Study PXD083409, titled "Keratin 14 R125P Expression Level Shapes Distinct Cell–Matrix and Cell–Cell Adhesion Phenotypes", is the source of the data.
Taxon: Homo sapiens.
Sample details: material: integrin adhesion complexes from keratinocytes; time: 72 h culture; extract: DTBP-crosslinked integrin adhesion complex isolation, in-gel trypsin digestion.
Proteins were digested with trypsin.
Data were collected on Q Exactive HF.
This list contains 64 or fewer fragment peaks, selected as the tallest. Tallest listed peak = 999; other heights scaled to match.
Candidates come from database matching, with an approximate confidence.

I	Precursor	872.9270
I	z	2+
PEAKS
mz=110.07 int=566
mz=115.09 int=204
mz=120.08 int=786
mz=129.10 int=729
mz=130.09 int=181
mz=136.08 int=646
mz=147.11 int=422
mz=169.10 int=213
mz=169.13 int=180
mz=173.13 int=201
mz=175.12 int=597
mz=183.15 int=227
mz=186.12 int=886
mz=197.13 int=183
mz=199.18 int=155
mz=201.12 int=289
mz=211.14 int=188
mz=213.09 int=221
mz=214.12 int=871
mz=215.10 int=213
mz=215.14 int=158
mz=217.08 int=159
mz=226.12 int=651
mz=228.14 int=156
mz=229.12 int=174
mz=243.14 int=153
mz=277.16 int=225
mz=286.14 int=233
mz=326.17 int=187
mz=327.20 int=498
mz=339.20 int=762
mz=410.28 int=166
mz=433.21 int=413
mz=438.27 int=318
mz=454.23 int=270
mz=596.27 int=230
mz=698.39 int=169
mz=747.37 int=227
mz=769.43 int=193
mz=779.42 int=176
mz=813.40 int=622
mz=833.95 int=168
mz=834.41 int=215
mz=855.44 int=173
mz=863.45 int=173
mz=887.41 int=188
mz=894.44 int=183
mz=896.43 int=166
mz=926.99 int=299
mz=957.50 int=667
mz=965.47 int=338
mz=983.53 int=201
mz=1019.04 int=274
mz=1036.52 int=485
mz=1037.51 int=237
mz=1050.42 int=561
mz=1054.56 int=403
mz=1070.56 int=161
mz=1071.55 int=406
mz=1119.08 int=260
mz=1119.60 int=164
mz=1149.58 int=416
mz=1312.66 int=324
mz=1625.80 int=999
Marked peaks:
- y1, 175.12
- y3, 433.21
- y4, 596.27
- y9, 1037.51
- b7, 779.42
- b8, 894.44
- b11, 1149.58
- b12, 1312.66
- y7-NH3, 834.41
- imm(H), 110.07
- imm(Y), 136.08
Peptide: KHEAIEADIAAYEER [90%]
Modifications: none
Error: -1.9 ppm
Intensity explained: 19%
Backbone bonds with an ion: 6 of 14
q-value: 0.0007
Protein match: Spectrin beta chain, non-erythrocytic 4 (SPTBN4, Q9H254)
Protein positions: 470-484
Species: Homo sapiens
Observed mass: 1743.839 Da
Residues the ladder does not order: K1-E6, I9-A11